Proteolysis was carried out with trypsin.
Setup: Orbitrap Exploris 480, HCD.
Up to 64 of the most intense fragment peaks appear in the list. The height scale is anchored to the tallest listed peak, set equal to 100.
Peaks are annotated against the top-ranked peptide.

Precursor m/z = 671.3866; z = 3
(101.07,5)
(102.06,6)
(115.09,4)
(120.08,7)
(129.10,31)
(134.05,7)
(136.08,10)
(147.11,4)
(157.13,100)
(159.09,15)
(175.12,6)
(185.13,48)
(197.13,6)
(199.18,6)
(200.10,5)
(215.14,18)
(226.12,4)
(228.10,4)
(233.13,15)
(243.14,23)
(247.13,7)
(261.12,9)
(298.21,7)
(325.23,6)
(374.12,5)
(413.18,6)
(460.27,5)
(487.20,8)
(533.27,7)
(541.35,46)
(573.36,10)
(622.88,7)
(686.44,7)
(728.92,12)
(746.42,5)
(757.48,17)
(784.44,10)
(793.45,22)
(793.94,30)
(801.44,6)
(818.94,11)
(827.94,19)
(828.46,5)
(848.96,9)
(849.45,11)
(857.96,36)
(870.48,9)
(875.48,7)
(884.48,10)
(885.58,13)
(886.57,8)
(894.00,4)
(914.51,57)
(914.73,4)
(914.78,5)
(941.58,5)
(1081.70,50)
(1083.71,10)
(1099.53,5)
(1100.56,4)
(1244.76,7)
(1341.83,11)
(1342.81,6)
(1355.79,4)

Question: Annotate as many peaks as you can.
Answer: 102.06: immonium E | 136.08: immonium Y | 157.13: a2 | 159.09: immonium W | 175.12: y1 | 185.13: b2 | 197.13: int. PV | 215.14: int. LE-CO | 233.13: int. PY-CO | 243.14: int. LE | 261.12: int. PY | 298.21: b3 | 325.23: int. PVK | 374.12: int. EED | 460.27: y3 | 487.20: int. LEED | 541.35: y9++ | 573.36: y4 | 622.88: y10++ | 686.44: y5 | 728.92: y12++ | 757.48: y6 | 784.44: y13-H2O++ | 793.45: y13++ | 793.94: y13++ 13C | 848.96: y14-H2O++ | 849.45: y14-NH3++ | 857.96: y14++ | 885.58: y7 | 914.51: y15++ | 1081.70: y9 | 1244.76: y10

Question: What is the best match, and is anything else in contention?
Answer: AILEEDPYPVKALLVWR [90%]

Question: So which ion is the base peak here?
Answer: The peak at m/z 157.13 is the ion a2, which here means the first 2 residues (AI), charge 1+, minus CO.

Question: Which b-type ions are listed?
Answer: b2 and b3.

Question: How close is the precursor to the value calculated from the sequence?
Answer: A theoretical m/z of 671.3787 puts the error at +11.8 ppm.